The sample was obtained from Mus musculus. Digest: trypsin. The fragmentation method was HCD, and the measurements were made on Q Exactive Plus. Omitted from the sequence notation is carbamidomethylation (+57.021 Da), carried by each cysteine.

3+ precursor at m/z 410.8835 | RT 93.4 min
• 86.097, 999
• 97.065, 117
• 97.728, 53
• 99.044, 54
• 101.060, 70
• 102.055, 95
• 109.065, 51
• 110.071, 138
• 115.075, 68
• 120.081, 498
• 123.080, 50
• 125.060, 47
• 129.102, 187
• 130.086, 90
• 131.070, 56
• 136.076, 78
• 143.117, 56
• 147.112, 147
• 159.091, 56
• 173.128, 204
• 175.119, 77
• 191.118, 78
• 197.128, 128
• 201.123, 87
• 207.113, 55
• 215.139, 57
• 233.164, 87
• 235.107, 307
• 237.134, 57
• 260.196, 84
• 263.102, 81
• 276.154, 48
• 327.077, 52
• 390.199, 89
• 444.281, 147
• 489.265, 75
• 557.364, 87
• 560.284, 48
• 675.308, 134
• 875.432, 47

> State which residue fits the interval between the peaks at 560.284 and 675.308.
The residue matching the gap of 115.024 is aspartate (D), residue mass 115.027.

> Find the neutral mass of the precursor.
Neutral mass = 3 × (m/z − 1.00728) = 1229.629 Da.

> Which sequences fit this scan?
ELLSLDFHEK (prob. 0.99)

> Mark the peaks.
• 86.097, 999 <immonium L/I>
• 97.065, 117 <unknown>
• 97.728, 53 <unknown>
• 99.044, 54 <unknown>
• 101.060, 70 <unknown>
• 102.055, 95 <a1>
• 109.065, 51 <unknown>
• 110.071, 138 <immonium H>
• 115.075, 68 <unknown>
• 120.081, 498 <immonium F>
• 123.080, 50 <unknown>
• 125.060, 47 <unknown>
• 129.102, 187 <y1-H2O>
• 130.086, 90 <y1-NH3>
• 131.070, 56 <unknown>
• 136.076, 78 <unknown>
• 143.117, 56 <unknown>
• 147.112, 147 <y1>
• 159.091, 56 <unknown>
• 173.128, 204 <int. LS-CO>
• 175.119, 77 <unknown>
• 191.118, 78 <unknown>
• 197.128, 128 <unknown>
• 201.123, 87 <int. LS>
• 207.113, 55 <y3²⁺>
• 215.139, 57 <a2>
• 233.164, 87 <unknown>
• 235.107, 307 <int. DF-CO>
• 237.134, 57 <unknown>
• 260.196, 84 <unknown>
• 263.102, 81 <int. DF>
• 276.154, 48 <y2>
• 327.077, 52 <unknown>
• 390.199, 89 <unknown>
• 444.281, 147 <unknown>
• 489.265, 75 <unknown>
• 557.364, 87 <unknown>
• 560.284, 48 <y4>
• 675.308, 134 <y5>
• 875.432, 47 <y7>

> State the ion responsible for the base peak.
m/z 86.097 represents immonium L/I, namely the immonium ion of leucine or isoleucine.

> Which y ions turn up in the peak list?
y1, y2, y3, y4, y5 and y7.

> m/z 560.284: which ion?
m/z 560.284, ion y4, the last 4 residues (FHEK), charge 1+.

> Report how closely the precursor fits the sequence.
Theoretical m/z 410.8837; mass error -0.4 ppm.